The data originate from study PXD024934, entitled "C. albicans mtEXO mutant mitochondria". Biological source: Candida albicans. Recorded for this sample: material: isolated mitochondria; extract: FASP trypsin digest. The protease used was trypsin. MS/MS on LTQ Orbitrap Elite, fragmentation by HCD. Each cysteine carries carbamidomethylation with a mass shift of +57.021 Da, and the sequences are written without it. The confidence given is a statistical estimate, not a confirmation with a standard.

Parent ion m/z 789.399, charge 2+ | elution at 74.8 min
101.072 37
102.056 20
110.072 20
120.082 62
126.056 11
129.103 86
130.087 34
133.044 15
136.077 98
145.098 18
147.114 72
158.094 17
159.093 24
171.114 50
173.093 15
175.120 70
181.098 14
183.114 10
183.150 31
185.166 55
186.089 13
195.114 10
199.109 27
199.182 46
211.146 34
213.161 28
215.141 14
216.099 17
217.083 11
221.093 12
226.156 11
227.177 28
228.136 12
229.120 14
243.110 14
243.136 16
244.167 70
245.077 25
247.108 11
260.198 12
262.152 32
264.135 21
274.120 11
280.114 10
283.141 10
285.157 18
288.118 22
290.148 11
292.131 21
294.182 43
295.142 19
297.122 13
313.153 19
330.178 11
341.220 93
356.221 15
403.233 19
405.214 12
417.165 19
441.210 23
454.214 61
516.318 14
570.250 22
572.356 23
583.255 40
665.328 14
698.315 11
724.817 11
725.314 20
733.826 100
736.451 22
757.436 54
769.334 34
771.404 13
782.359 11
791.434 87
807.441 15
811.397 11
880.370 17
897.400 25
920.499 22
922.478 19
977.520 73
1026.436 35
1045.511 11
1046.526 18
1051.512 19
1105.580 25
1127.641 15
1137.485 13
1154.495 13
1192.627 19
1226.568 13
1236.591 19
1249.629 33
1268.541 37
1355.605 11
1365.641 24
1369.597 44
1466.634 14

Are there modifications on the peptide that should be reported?
No, there is none to report.

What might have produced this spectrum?
LVEGQEDQYLLDR
Reliability: high
Also possible: none in contention

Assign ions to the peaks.
- 101.072: immonium Q
- 102.056: immonium E
- 136.077: immonium Y
- 158.094: y1-NH3+
- 175.120: y1+
- 185.166: a2+
- 213.161: b2+
- 290.148: y2+
- 403.233: y3+
- 516.318: y4+
- 807.441: y6+
- 922.478: y7+
- 1051.512: y8+
- 1236.591: y10+
- 1365.641: y11+
Apparently also in the isolation window: IPTNQEQWECFK/2 at m/z 790.37, with y1+ 147.114, b2+ 211.146, y2+ 294.182, y3+ 454.214, y4+ 583.255, y5+ 769.334, b7+ 811.397, y6+ 897.400, y7+ 1026.436, y8+ 1154.495, y9+ 1268.541, y10+ 1369.597